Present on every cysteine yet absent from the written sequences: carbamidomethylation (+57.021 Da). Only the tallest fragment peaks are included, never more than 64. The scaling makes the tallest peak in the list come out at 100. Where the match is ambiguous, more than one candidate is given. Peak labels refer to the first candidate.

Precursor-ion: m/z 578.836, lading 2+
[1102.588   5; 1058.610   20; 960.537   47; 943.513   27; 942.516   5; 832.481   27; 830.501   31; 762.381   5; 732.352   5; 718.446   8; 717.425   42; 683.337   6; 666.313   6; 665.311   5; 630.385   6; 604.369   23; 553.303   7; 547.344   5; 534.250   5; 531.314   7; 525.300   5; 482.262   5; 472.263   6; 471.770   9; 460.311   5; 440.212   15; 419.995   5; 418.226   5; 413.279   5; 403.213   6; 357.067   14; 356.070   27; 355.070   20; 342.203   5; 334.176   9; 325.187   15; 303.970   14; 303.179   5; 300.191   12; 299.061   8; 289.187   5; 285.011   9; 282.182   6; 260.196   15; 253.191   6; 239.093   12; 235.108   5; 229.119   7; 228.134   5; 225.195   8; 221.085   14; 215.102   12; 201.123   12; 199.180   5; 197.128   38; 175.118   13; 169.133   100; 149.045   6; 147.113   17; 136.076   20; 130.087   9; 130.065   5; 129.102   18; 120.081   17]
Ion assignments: 147.11 y1 +K, 260.20 y2 +I, 460.31 y4 +TV, 547.34 y5 +S, 604.37 y6 +G, 832.48 y8 +DL, 960.54 y9 +Q, 197.13 b2 +PV, 325.19 b3 +Q, 440.21 b4 +D, 553.30 b5 +L, 129.10 y1-H2O, 130.09 y1-NH3, 942.52 y9-H2O, 943.51 y9-NH3, 471.77 y9-H2O^2+, 472.26 y9-NH3^2+, 169.13 a2, 525.30 a5, 201.12 int. TV, 228.13 int. VQ, 229.12 int. DL
Sequence: PVQDLGSTVIK
Posterior probability: 99%
Close rivals: -
Modified residues: none; Matched intensity: 49%; From protein: Acetyl-CoA acetyltransferase, cytosolic (ACAT2, Q9BWD1); Residues: 29-39; Species: Homo sapiens; Residues whose order the peaks leave open: P1-V2, T8-V9

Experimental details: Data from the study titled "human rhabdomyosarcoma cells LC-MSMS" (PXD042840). The sample was obtained from Homo sapiens. Sample details: strain: RD cell line; EV-A71 strain H; material: cells; medium: DMEM with 2% FBS; treatment: EV-A71 infection + vehicle (PBS); dose: MOI 0.01; time: 24 h. The proteins had been digested by trypsin. MS/MS on Q Exactive HF, fragmentation by HCD.